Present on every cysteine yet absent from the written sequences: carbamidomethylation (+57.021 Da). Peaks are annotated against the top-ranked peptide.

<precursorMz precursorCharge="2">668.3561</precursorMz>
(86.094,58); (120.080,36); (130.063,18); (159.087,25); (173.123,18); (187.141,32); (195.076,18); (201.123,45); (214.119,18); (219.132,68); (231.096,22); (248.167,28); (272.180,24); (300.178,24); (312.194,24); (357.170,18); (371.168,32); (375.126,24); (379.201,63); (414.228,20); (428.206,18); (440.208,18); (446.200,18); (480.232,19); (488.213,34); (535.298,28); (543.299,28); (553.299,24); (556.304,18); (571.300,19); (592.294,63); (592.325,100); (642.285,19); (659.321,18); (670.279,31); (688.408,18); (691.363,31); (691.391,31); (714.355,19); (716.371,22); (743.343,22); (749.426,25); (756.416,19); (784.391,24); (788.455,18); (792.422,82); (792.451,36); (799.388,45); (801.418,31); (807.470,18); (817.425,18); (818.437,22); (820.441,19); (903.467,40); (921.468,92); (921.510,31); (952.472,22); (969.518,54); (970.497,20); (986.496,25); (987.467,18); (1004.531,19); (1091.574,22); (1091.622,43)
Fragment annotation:
y3	379.201
y4	535.298
y5	592.325
y6	691.391
y7	820.441
b7	801.418
b7-NH3	784.391
imm(L/I)	86.094
Matches:
1. [-17.0265]-QKYLEVGRTMK | 0.60
2. SRSPSSPRHAPR as its M+1 isotope | 0.15
The fragments do not clearly separate these candidates.
Observed mass: 1334.698 Da

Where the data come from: Biological source: Homo sapiens. Experimental condition: material: induced pluripotent stem cells; strain: 32R1-P32. Digestion: trypsin. The data come from TripleTOF 5600.